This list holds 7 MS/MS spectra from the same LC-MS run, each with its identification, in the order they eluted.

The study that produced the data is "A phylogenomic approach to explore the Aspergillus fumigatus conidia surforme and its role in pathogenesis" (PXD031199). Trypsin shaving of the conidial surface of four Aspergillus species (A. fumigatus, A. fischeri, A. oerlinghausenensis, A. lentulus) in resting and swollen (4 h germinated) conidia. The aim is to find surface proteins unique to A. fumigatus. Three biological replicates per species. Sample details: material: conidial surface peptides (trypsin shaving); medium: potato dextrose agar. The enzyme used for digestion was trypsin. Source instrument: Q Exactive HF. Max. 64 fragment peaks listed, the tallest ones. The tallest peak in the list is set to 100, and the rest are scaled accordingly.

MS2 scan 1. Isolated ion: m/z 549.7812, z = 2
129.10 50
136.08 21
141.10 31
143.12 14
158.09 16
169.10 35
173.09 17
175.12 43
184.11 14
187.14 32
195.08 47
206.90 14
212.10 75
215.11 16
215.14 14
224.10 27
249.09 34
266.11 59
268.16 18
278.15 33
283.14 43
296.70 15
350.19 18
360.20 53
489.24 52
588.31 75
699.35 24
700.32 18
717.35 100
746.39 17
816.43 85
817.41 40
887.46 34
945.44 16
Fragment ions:
175.12 → y1+
360.20 → y4+
489.24 → y5+
588.31 → y6+
717.35 → y7+
816.43 → y8+
887.46 → y9+
212.10 → b2+
283.14 → b3+
158.09 → y1-NH3+
215.11 → y2-NH3+
699.35 → y7-H2O+
700.32 → y7-NH3+
195.08 → b2-NH3+
266.11 → b3-NH3+
184.11 → a2+
141.10 → int. PA-CO
169.10 → int. PA
268.16 → int. PAV
Proposed peptide: NPAVEVEGAGR, very strong
Monoisotopic mass: 1097.5465 Da; Order not fixed by the main ion series: N1-P2, G8-G10

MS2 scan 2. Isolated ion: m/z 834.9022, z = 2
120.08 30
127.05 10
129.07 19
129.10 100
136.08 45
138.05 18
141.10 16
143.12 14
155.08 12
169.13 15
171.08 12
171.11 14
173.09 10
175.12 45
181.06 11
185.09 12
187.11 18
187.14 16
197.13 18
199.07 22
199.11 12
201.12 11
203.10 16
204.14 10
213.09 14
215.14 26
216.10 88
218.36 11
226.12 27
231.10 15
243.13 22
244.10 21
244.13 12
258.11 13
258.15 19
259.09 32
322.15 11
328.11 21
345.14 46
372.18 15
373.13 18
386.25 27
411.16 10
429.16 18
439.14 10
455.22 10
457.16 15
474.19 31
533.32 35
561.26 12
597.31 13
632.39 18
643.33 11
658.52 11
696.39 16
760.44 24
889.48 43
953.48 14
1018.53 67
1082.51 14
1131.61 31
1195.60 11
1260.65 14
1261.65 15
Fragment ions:
175.12 → y1+
322.15 → y2+
597.31 → y4+
696.39 → y5+
953.48 → y7+
1082.51 → y8+
1195.60 → y9+
216.10 → b2+
345.14 → b3+
474.19 → b4+
258.15 → y2-CH4SO+
386.25 → y3-CH4SO+
533.32 → y4-CH4SO+
632.39 → y5-CH4SO+
760.44 → y6-CH4SO+
889.48 → y7-CH4SO+
1018.53 → y8-CH4SO+
1131.61 → y9-CH4SO+
199.07 → b2-NH3+
328.11 → b3-NH3+
457.16 → b4-NH3+
372.18 → int. EEL
373.13 → int. NEE
120.08 → imm F
Proposed peptide: TNEELEEQVFKM[Oxidation]R, very strong
Monoisotopic mass: 1667.7825 Da; Order not fixed by the main ion series: T1-N2, E7-Q8, F10-K11

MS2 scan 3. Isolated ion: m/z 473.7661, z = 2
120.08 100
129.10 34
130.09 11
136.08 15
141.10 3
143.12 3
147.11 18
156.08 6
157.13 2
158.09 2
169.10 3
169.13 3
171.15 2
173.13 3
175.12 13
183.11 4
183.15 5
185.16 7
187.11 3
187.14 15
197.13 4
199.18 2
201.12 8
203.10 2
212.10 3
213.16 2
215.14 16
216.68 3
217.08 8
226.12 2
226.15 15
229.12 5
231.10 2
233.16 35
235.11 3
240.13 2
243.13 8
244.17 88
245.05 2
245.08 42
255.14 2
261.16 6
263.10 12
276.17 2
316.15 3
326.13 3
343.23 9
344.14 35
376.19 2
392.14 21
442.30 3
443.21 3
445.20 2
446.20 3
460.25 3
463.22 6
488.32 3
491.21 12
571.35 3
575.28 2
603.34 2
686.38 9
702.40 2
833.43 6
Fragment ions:
147.11 → y1+
244.17 → y2+
343.23 → y3+
442.30 → y4+
571.35 → y5+
686.38 → y6+
833.43 → y7+
261.16 → b2+
376.19 → b3+
129.10 → y1-H2O+
130.09 → y1-NH3+
226.15 → y2-H2O+
233.16 → a2+
169.13 → int. VP-CO
197.13 → int. VP
201.12 → int. EV-CO
217.08 → int. DE-CO
229.12 → int. EV
235.11 → int. FD-CO
245.08 → int. DE
263.10 → int. FD
326.13 → int. DEV-H2O
344.14 → int. DEV
392.14 → int. FDE
443.21 → int. DEVV
491.21 → int. FDEV
120.08 → imm F
Proposed peptide: LFDEVVPK, very strong
Monoisotopic mass: 945.5171 Da; Order not fixed by the main ion series: none

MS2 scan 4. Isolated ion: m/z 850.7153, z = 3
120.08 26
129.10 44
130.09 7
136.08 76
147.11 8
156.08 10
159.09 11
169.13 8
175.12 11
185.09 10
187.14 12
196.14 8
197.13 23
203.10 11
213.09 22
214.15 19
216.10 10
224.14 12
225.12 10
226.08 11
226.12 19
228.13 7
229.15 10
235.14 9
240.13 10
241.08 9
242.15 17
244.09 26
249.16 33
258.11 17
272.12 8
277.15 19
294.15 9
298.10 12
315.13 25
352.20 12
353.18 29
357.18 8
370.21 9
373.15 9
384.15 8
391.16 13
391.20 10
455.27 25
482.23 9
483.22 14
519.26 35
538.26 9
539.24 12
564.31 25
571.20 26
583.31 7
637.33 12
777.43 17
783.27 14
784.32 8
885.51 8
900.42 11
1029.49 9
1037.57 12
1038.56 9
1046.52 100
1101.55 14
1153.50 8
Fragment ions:
147.11 → y1+
294.15 → y2+
519.26 → y4+
1101.55 → y9+
277.15 → b2+
129.10 → y1-H2O+
130.09 → y1-NH3+
249.16 → a2+
357.18 → int. LNE
373.15 → int. PQM[Oxidation]
391.16 → int. NEF
571.20 → int. PDEND
583.31 → int. PKDLE
120.08 → imm F
136.08 → imm Y
Proposed peptide: YLNEFPDPDENDPKDLEPQM[Oxidation]K, strong
Monoisotopic mass: 2549.1268 Da; Order not fixed by the main ion series: Y1-L2, N3-D12, P13-E17, P18-Q19

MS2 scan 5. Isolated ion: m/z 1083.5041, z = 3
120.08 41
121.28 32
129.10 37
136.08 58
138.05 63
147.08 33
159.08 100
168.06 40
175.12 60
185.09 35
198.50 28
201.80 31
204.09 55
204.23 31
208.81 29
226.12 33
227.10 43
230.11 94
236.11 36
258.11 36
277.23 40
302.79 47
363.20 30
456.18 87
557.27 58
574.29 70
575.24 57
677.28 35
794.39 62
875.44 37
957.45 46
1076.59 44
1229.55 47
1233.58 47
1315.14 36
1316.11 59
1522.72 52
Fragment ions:
175.12 → y1+
574.29 → y5+
794.39 → y7+
957.45 → y8+
1229.55 → y11+
1522.72 → y14+
875.44 → y16++
1233.58 → y23++
1315.14 → y24++
159.08 → b2+
230.11 → b3+
557.27 → y5-NH3+
456.18 → b5-NH3+
226.12 → int. PQ
258.11 → int. GAE
120.08 → imm F
136.08 → imm Y
Proposed peptide: TGAENFYYGNPVADRAPPVGNTYGYPQSSR, strong
Monoisotopic mass: 3247.4959 Da; Order not fixed by the main ion series: T1-G2, E4-F6, Y8-D14, R15-A16, P17-V19, G20-T22, G24-Y25, P26-S29

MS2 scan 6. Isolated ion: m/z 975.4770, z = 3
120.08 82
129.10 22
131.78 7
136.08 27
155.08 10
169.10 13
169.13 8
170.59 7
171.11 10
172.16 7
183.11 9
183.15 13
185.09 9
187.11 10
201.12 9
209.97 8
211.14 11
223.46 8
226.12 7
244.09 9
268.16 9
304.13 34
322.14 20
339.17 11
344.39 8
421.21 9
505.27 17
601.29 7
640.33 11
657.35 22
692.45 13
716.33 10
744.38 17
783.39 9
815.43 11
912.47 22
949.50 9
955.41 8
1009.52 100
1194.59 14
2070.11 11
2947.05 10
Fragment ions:
657.35 → y5+
744.38 → y6+
815.43 → y7+
912.47 → y8+
1009.52 → y9+
505.27 → y9++
1194.59 → y11+
322.14 → b3+
421.21 → b4+
640.33 → y5-NH3+
304.13 → b3-H2O+
169.10 → int. AP
171.11 → int. VA
183.11 → int. IS-H2O
185.09 → int. SP
201.12 → int. IS
226.12 → int. QP
268.16 → int. VAP
120.08 → imm F
Proposed peptide: SSFVAPTISAPDNTDNLGQPPASPWAQR, strong
Monoisotopic mass: 2923.4100 Da; Order not fixed by the main ion series: S1-F3, A5-L17, G18-Q19, P24-R28

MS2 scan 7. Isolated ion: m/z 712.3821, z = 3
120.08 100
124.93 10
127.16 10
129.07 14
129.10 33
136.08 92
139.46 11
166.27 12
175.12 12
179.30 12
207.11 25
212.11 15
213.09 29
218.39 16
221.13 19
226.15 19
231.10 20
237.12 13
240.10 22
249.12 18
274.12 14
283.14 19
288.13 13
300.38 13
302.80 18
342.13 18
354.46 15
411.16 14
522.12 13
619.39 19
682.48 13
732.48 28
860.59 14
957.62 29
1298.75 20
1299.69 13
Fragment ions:
175.12 → y1+
619.39 → y5+
732.48 → y6+
860.59 → y7+
957.62 → y8+
1298.75 → y11+
240.10 → b2-NH3+
411.16 → b4-NH3+
213.09 → int. PD
226.15 → int. PK
342.13 → int. PDE
120.08 → imm F
136.08 → imm Y
Proposed peptide: QQGNFYVPDEPKLVFVVR, strong
Monoisotopic mass: 2134.1211 Da; Order not fixed by the main ion series: Q1-V7, P8-E10, V14-V17